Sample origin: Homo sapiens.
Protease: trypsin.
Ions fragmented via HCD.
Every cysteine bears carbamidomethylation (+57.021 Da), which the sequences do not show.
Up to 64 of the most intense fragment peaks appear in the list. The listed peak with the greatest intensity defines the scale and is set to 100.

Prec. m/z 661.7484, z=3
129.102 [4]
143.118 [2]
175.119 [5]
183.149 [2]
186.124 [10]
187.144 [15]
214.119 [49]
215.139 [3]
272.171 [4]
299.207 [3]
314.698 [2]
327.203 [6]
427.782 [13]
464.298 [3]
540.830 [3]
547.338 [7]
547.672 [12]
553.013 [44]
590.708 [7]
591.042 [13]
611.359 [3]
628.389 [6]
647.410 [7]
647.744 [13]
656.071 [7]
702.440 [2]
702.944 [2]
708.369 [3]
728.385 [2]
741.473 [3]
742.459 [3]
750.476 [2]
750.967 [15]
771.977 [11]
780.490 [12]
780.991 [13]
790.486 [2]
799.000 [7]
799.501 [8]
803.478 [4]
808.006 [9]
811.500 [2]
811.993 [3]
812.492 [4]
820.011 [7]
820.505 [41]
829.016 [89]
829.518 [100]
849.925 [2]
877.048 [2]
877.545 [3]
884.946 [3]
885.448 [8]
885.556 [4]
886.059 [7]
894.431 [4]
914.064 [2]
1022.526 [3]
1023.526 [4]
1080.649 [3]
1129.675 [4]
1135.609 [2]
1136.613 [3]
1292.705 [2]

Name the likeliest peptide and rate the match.
[Carbamyl]-GLLPPLRIPELLSLRPR, probability 0.99

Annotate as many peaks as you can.
175.119: y1 +R
272.171: y2 +P
628.389: y5 +SLR
314.698: y5(2+)
741.473: y6 +L
427.782: y7(2+) +L
1080.649: y9 +PE
540.830: y9(2+)
780.490: y13(2+)
829.016: y14(2+) +P
553.013: y14(3+)
885.556: y15(2+) +L
590.708: y15(3+)
214.119: b2 +[Carbamyl]-GL
327.203: b3 +L
790.486: b7
1129.675: b10 +IPE
611.359: y5-NH3
771.977: y13-NH3(2+)
820.011: y14-H2O(2+)
820.505: y14-NH3(2+)
877.048: y15-NH3(2+)
186.124: a2
299.207: a3
656.071: p-NH3(3+)
464.298: internal-PPLR
591.042: y15(3+) isotope
780.991: y13(2+) isotope
829.518: y14(2+) isotope
877.545: y15-NH3(2+) isotope
886.059: y15(2+) isotope